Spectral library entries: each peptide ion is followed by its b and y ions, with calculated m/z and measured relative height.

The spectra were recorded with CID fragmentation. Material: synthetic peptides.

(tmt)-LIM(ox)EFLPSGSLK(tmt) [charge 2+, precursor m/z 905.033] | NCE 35
343.254 <0.120> (b1)
376.276 <0.100> (y1)
456.338 <0.140> (b2)
489.360 <0.040> (y2)
539.329 <0.050> (y8^2)
576.392 <0.030> (y3)
603.374 <0.030> (b3)
633.413 <0.060> (y4)
720.445 <0.040> (y5)
732.416 <0.110> (b4)
733.910 <0.030> (y11^2)
817.498 <1.000> (y6)
879.485 <0.160> (b5)
930.582 <0.180> (y7)
992.569 <0.440> (b6)
1077.651 <0.150> (y8)
1176.654 <0.020> (b8)
1206.693 <0.080> (y9)
1233.675 <0.010> (b9)
1320.707 <0.020> (b10)
1353.729 <0.090> (y10)
1433.791 <0.050> (b11)
1466.813 <0.070> (y11)

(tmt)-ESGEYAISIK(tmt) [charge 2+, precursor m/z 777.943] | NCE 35
359.213 <0.280> (b1)
376.276 <0.670> (y1)
446.245 <0.130> (b2)
489.360 <0.270> (y2)
503.266 <0.130> (b3)
576.392 <1.000> (y3)
632.309 <0.710> (b4)
689.476 <0.490> (y4)
760.513 <0.420> (y5)
795.372 <0.470> (b5)
866.409 <0.920> (b6)
923.576 <0.480> (y6)
979.493 <0.690> (b7)
1052.619 <0.070> (y7)
1066.525 <0.320> (b8)
1109.640 <0.170> (y8)
1179.609 <0.100> (b9)
1196.672 <0.380> (y9)

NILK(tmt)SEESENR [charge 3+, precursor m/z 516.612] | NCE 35
175.119 <0.010> (y1)
228.134 <0.120> (b2)
289.162 <0.020> (y2)
341.218 <0.090> (b3)
349.742 <0.120> (b4^2)
393.258 <0.040> (b5^2)
418.204 <0.020> (y3)
457.779 <0.120> (b6^2)
505.237 <0.230> (y4)
565.816 <0.020> (b8^2)
604.309 <0.210> (y8^2)
630.338 <0.070> (b9^2)
634.279 <0.320> (y5)
660.852 <1.000> (y9^2)
687.359 <0.050> (b10^2)
698.476 <0.020> (b4)
763.322 <0.050> (y6)
850.354 <0.170> (y7)

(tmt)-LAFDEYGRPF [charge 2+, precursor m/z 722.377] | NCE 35
263.139 <0.090> (y2)
343.254 <0.150> (b1)
414.291 <0.110> (b2)
476.262 <0.030> (y4)
561.360 <0.080> (b3)
591.311 <1.000> (b8^2)
639.325 <0.380> (y5)
676.387 <0.910> (b4)
768.367 <0.620> (y6)
805.429 <0.370> (b5)
883.394 <0.090> (y7)
968.493 <0.090> (b6)
1025.514 <0.080> (b7)
1030.463 <0.140> (y8)
1101.500 <0.290> (y9)
1181.615 <0.020> (b8)